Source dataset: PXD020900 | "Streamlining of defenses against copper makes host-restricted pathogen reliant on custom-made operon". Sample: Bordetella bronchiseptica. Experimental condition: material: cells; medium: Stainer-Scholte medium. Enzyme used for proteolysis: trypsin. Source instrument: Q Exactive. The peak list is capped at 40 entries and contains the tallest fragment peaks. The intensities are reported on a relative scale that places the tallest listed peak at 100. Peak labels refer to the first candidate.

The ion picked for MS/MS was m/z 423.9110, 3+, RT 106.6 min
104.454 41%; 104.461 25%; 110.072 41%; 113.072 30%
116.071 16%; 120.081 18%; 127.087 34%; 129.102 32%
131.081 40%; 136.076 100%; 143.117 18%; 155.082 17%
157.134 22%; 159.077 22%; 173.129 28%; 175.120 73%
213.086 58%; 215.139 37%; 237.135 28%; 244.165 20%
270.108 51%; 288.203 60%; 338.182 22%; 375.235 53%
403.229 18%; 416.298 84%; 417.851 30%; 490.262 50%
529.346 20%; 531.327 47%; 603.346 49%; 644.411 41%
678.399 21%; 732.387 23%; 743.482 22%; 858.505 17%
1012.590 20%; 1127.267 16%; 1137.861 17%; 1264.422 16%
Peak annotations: y1-H2O = 129.102 | a2 = 131.081 | b2 = 159.077 | int. GPD = 270.108 | y3 = 416.298 | y4 = 531.327 | y5 = 644.411 | y6 = 743.482 | y7 = 858.505 | y9 = 1012.590
Best candidate: GTVGPDVIDIRK (0.99)
Calculated monoisotopic mass: 1268.7089 Da; Precursor error: +1.8 ppm; Intensity explained: 27%; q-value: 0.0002